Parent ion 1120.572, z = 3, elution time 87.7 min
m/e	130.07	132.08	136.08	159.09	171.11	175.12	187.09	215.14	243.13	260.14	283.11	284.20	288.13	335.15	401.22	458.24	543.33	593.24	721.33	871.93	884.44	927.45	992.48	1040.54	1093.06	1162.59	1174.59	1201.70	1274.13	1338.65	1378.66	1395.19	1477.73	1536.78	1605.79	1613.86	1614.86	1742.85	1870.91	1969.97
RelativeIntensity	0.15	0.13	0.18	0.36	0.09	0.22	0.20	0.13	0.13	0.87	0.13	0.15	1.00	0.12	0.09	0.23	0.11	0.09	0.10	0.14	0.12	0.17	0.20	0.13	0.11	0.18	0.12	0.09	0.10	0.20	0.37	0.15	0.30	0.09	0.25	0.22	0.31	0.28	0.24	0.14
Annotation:
175.12,y1 +R
335.15,y2 +C(+57.02)
593.24,y4 +EE
721.33,y5 +K
992.48,y8 +SAL
1162.59,y10 +GL
1378.66,y12 +SE
1477.73,y13 +V
1605.79,y14 +Q
1742.85,y15 +H
871.93,y15(2+)
1870.91,y16 +Q
1969.97,y17 +V
1274.13,y22(2+)
1338.65,y23(2+) +E
1395.19,y24(2+) +L
1536.78,y27(2+) +LGL
288.13,b2 +TW
401.22,b3 +L
458.24,b4 +G
260.14,a2
171.11,internal LG
215.14,internal TL
243.13,internal LE
284.20,internal LGL
136.08,immonium Y
159.09,immonium W
Best hit: TWLGLLEEAYTLVQHQVSEGLSALKEEC(+57.02)R (very strong, 99%)
Chemical formula: C148H235N39O48S | Share of listed intensity explained: 76% | Backbone bonds with an ion: 18 of 28 | Species: Homo sapiens

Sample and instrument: The sample was taken from Homo sapiens. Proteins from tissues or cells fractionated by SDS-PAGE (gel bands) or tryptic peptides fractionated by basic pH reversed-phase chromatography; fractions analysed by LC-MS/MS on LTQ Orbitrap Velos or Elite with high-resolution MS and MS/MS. Proteolysis was carried out with trypsin. The technique used to fragment the peptides was HCD.